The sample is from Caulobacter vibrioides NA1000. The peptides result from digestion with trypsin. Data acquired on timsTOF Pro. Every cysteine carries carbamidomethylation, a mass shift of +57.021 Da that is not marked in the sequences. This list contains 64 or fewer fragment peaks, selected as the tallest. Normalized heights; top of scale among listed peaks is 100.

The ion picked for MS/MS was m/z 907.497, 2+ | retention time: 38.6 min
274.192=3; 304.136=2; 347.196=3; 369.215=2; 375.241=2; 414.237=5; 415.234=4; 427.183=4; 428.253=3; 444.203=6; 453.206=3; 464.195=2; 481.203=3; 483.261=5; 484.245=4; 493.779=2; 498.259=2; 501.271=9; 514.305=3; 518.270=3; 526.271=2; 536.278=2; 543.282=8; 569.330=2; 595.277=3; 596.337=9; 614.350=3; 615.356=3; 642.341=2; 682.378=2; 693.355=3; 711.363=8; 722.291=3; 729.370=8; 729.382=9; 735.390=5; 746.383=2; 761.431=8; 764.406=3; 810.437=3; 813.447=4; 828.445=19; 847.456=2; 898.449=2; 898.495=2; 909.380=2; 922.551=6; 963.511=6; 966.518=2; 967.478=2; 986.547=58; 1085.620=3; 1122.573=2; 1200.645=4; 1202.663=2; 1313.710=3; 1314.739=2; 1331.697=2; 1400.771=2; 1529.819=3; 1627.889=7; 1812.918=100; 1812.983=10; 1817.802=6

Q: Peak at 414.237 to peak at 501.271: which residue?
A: The two peaks differ by 87.034; this matches serine (S), residue mass 87.032.

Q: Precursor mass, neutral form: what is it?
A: 1812.979 Da, from (m/z − 1.00728) × 2.

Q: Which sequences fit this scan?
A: SVVQSLDVPQGM(ox)GLIVR
Probability: 0.99

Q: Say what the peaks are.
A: 274.19 (y2); 414.24 (b4); 428.25 (int(VQSL)); 483.26 (b5-H2O); 484.25 (b5-NH3); 493.78 (y9++); 501.27 (b5); 596.34 (b6-H2O); 614.35 (b6); 711.36 (b7-H2O); 729.38 (b7); 761.43 (y7); 810.44 (b8-H2O); 828.45 (b8); 898.50 (p-H2O++); 922.55 (y9-CH4SO); 986.55 (y9); 1085.62 (y10); 1200.65 (y11); 1313.71 (y12); 1400.77 (y13); 1627.89 (y15)

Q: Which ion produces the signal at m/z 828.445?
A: The signal at m/z 828.445 is annotated b8: the first 8 residues (SVVQSLDV), charge 1+.

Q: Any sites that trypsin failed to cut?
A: None.